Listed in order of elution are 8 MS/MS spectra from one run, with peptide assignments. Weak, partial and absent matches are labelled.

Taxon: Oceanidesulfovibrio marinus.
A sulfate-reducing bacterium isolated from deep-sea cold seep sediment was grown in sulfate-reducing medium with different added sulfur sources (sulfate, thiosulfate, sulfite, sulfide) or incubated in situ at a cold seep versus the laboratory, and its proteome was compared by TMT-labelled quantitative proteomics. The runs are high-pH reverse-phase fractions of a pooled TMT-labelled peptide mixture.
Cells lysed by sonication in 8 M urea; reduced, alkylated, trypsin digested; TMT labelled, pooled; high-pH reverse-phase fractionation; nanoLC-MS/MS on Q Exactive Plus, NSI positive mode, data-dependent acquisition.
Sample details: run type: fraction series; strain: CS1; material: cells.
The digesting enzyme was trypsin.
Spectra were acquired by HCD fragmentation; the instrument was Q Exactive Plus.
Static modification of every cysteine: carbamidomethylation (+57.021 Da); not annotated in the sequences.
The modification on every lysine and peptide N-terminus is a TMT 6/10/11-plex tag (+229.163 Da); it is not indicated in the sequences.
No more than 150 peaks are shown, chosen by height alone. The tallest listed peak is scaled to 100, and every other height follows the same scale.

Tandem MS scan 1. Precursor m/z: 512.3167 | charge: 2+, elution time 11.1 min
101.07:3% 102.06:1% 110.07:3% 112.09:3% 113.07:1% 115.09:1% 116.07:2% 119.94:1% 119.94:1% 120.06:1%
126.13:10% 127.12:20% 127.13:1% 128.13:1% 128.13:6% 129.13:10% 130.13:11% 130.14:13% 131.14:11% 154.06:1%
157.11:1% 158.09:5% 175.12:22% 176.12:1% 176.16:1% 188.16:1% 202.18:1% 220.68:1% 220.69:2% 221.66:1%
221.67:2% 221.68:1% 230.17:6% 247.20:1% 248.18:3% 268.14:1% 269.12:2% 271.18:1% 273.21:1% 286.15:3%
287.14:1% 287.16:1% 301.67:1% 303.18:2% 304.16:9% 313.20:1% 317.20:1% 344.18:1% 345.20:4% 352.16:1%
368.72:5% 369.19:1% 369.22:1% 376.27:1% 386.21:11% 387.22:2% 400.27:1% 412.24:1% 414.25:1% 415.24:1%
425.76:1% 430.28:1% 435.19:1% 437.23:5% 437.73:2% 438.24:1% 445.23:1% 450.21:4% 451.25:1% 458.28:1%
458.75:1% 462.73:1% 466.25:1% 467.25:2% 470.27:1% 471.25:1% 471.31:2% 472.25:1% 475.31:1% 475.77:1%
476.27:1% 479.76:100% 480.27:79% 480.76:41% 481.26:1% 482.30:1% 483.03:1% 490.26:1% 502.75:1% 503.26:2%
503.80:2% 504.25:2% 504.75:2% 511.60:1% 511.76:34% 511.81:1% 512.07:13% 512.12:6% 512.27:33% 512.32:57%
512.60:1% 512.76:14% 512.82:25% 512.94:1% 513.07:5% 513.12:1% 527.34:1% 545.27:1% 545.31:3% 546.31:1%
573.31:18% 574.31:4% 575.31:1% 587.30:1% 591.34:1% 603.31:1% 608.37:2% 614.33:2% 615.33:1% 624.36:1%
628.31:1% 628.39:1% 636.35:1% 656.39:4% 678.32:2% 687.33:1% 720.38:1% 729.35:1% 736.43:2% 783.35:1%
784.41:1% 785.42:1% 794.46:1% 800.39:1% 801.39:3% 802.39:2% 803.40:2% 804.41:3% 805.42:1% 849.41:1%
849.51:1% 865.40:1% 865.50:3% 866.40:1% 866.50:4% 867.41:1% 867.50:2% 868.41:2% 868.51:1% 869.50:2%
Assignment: GIAHQLR (45%)
Interpreted peaks: 512.32 = precursor(2+) | 512.82 = precursor(2+) M+1 | 175.12 = y1 | 127.12 = tag reporter | 130.14 = tag reporter | 131.14 = tag reporter | 130.13 = tag reporter | 129.13 = tag reporter | 126.13 = tag reporter | 230.17 = cleaved tag | 128.13 = tag reporter | 368.72 = b5(2+) | 158.09 = y1-NH3 | 101.07 = imm. Q | 112.09 = imm. R-NH3 | 110.07 = imm. H | 608.37 = b4 | 736.43 = b5 | 503.80 = precursor-NH3(2+) | 471.31 = b3 | 128.13 = tag reporter | 369.22 = b5(2+) M+1 | 849.51 = b6 | 176.12 = y1 M+1 | 127.13 = tag reporter | 400.27 = b2 | 624.36 = y5 | 157.11 = y1-H2O | 271.18 = y2-NH3

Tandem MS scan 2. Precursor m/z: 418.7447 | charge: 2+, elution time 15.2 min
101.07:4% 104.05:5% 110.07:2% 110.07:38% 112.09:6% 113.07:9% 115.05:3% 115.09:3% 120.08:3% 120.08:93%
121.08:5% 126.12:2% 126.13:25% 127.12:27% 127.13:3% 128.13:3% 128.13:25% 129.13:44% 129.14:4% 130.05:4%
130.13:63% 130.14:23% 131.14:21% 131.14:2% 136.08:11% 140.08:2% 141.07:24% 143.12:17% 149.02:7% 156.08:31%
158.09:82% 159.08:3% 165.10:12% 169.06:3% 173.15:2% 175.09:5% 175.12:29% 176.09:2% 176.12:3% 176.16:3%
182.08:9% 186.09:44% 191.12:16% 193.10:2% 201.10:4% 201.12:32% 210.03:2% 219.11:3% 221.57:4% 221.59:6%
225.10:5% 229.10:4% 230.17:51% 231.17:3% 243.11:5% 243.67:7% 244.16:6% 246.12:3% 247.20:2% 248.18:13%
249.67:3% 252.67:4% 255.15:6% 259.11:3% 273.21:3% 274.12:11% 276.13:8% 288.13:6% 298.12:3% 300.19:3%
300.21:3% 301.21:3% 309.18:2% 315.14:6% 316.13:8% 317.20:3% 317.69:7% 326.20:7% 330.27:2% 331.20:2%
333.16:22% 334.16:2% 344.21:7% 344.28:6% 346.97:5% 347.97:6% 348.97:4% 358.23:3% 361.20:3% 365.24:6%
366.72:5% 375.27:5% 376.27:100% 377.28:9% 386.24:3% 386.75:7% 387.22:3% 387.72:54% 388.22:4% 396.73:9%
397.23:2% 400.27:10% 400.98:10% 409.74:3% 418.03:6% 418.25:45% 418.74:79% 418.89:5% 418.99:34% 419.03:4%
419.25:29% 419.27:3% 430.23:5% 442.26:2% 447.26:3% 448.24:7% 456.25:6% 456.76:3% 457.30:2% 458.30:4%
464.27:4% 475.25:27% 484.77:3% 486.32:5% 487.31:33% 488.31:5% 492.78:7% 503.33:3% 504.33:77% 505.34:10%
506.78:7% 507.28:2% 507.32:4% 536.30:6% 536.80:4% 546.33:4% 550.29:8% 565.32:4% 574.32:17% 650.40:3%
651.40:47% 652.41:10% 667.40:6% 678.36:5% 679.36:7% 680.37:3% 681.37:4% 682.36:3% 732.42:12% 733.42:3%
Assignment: unidentified

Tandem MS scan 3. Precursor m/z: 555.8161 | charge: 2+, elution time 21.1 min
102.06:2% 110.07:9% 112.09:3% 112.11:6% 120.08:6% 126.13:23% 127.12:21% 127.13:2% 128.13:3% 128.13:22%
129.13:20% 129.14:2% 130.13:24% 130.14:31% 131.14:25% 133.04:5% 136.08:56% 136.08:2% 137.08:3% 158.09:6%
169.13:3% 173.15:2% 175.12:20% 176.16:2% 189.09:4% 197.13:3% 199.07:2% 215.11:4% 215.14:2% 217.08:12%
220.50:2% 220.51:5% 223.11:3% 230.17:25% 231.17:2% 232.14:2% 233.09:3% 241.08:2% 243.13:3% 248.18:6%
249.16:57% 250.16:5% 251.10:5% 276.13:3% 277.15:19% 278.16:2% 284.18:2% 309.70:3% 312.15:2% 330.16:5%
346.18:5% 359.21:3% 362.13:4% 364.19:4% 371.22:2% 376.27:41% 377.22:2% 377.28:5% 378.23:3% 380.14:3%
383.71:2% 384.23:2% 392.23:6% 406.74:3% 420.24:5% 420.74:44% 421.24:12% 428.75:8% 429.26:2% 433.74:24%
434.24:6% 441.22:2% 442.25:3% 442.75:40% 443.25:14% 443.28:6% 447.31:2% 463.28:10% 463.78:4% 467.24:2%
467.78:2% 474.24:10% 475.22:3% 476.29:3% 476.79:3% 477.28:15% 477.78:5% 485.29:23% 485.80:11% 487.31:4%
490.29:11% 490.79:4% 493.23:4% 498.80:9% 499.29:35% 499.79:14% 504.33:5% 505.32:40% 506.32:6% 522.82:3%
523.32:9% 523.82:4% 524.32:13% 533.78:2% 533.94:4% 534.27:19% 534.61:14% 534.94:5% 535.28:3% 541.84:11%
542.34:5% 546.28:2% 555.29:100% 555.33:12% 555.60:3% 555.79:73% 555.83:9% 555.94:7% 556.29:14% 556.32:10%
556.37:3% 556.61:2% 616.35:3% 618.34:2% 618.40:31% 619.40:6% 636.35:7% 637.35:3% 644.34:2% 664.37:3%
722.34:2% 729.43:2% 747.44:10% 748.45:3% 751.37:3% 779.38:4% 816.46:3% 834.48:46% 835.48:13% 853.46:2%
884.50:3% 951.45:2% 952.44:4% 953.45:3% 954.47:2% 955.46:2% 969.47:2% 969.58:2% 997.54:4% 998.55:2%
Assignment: not identified

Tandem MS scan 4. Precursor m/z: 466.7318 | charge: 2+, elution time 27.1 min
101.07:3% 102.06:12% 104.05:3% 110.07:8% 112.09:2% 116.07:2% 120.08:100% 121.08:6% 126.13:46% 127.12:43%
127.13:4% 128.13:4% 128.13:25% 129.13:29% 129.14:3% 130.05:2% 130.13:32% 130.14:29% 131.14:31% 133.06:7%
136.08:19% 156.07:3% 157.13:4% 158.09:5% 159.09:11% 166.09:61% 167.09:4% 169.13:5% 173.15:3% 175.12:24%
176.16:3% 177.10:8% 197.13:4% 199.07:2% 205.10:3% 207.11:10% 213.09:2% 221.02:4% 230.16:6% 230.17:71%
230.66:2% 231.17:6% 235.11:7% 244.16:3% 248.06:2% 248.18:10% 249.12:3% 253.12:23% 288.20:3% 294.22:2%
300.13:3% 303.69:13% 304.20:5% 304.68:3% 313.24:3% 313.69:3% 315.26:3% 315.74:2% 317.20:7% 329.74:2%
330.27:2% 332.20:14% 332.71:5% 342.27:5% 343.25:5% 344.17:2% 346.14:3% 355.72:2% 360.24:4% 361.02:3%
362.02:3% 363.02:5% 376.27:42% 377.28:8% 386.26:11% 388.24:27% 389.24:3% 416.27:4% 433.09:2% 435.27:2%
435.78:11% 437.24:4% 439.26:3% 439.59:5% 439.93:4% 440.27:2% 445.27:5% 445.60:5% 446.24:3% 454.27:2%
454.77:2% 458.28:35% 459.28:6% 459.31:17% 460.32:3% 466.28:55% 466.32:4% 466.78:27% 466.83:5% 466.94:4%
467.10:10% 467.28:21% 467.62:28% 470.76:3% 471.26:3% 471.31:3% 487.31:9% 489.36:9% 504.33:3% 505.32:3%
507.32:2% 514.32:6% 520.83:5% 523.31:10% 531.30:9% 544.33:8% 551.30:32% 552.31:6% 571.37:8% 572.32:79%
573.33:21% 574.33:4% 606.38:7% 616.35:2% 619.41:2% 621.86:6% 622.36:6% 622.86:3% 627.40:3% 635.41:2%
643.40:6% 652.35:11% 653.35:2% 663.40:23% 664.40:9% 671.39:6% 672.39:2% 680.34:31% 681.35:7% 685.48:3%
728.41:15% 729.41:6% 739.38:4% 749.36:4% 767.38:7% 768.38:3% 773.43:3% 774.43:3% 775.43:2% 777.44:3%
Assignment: no confident match

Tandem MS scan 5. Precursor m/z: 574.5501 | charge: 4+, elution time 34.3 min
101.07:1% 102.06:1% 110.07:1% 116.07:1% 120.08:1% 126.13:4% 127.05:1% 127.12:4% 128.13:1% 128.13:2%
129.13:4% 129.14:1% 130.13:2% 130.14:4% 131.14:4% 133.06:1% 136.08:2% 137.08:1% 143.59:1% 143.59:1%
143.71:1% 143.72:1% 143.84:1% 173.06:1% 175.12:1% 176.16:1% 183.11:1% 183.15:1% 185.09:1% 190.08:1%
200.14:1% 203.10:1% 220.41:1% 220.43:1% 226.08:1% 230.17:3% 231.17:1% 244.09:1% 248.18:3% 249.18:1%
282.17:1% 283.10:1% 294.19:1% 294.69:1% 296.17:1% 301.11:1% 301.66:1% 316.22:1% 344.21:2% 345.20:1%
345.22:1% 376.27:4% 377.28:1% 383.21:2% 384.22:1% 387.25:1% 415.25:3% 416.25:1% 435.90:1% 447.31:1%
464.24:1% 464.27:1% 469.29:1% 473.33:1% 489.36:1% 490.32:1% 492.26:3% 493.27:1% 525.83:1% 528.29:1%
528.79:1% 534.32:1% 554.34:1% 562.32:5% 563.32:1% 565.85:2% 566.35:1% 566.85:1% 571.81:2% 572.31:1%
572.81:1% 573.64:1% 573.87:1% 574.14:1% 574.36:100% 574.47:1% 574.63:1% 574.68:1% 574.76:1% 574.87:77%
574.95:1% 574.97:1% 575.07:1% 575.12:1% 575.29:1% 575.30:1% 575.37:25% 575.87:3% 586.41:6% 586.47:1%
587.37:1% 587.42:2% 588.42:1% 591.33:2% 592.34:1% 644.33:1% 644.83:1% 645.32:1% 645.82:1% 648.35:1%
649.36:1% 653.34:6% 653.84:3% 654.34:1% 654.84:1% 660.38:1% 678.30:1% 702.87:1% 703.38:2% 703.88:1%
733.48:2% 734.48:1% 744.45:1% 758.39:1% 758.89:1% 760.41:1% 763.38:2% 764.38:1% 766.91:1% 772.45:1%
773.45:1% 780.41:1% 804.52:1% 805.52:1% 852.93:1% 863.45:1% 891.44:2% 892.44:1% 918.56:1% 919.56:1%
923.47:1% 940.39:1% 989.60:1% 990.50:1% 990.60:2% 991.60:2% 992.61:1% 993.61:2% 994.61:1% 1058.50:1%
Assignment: no confident match

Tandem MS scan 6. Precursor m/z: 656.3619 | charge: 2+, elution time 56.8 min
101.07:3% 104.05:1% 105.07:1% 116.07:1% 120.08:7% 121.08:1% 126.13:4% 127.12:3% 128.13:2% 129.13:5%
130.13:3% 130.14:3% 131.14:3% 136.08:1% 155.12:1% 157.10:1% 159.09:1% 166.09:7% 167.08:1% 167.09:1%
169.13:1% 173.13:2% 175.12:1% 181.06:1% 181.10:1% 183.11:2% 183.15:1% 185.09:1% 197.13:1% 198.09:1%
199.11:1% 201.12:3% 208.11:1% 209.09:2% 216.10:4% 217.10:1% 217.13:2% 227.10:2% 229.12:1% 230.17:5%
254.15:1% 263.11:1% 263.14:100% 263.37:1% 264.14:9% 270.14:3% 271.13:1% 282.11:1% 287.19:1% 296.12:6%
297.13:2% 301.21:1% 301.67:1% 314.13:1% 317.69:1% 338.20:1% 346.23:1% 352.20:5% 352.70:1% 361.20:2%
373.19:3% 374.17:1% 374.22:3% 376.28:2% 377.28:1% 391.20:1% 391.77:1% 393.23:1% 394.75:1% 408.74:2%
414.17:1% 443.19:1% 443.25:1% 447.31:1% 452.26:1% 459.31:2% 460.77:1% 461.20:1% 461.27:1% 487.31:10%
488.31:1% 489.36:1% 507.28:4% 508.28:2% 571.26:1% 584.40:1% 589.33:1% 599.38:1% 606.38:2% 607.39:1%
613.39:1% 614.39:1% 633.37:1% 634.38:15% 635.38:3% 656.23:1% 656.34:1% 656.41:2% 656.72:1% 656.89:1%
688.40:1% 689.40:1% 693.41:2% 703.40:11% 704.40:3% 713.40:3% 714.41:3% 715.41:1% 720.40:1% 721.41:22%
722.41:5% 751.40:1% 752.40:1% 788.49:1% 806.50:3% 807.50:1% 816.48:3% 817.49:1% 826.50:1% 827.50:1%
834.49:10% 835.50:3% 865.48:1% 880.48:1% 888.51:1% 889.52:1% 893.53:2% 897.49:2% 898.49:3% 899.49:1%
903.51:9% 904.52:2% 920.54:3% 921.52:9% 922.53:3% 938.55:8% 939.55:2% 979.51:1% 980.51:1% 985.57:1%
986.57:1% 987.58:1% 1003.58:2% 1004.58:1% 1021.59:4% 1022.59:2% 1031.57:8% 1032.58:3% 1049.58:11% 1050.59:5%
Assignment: unknown

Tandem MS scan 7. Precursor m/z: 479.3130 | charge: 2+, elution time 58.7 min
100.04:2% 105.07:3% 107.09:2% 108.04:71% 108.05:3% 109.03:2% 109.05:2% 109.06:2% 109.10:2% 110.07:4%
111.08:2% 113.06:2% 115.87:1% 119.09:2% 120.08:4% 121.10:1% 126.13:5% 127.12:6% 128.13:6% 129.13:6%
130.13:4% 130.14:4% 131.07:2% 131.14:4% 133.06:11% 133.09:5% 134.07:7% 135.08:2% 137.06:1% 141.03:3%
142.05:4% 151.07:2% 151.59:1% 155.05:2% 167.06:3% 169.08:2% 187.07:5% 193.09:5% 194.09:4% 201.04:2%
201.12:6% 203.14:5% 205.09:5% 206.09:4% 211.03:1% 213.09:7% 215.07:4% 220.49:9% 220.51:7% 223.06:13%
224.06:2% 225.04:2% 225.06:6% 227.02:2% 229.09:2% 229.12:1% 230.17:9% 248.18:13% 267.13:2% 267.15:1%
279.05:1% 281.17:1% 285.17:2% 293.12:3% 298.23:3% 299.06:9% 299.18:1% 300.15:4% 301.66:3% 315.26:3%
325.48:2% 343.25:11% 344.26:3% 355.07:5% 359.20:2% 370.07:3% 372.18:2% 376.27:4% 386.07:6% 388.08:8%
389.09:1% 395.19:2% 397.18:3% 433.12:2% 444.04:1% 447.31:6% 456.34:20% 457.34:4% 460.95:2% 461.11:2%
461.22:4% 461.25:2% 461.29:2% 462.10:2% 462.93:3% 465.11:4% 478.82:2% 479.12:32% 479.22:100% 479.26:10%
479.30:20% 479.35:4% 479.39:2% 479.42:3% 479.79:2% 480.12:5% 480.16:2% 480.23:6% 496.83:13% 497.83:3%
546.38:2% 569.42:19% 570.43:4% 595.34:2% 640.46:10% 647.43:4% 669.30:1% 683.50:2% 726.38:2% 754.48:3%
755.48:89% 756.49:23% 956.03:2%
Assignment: LILADIA (25%)
Interpreted peaks: 755.48 = b5 | 756.49 = b5 M+1 | 456.34 = b2 | 569.42 = b3 | 343.25 = b1 | 640.46 = b4 | 230.17 = cleaved tag | 127.12 = tag reporter | 129.13 = tag reporter | 128.13 = tag reporter | 203.14 = y2 | 126.13 = tag reporter | 131.14 = tag reporter | 130.13 = tag reporter | 570.43 = b3 M+1 | 130.14 = tag reporter | 300.15 = y3-H2O | 457.34 = b2 M+1 | 344.26 = b1 M+1 | 315.26 = a1

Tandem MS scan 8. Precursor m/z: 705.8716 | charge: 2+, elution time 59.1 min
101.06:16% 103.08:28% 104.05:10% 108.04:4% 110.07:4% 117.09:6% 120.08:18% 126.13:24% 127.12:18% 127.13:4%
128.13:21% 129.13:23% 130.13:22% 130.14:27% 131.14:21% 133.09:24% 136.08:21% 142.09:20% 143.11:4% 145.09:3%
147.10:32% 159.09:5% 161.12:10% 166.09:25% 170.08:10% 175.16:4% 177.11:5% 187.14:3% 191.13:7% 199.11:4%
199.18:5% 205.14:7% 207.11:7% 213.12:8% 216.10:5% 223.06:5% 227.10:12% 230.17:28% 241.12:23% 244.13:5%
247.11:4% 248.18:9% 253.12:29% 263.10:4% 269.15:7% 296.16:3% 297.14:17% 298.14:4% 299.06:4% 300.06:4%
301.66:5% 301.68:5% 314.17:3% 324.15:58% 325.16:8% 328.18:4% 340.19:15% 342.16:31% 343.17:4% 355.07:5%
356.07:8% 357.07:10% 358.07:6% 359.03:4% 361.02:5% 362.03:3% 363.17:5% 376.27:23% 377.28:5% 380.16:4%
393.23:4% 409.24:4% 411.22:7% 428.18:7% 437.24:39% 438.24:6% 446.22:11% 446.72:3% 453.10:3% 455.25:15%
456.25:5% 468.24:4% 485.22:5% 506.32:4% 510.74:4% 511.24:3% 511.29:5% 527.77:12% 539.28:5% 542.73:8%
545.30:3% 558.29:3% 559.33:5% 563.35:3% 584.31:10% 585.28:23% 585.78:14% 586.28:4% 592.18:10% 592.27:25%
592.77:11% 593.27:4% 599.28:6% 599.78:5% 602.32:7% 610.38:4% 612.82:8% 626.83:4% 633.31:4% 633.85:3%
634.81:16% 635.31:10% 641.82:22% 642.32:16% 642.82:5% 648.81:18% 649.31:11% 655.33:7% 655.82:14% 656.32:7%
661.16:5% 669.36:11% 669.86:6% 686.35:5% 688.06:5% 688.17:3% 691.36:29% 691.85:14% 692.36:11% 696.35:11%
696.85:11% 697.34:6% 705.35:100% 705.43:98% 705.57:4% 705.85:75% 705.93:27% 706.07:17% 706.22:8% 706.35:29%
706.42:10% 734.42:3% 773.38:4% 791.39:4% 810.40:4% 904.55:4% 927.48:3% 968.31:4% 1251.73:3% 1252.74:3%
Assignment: no peptide assigned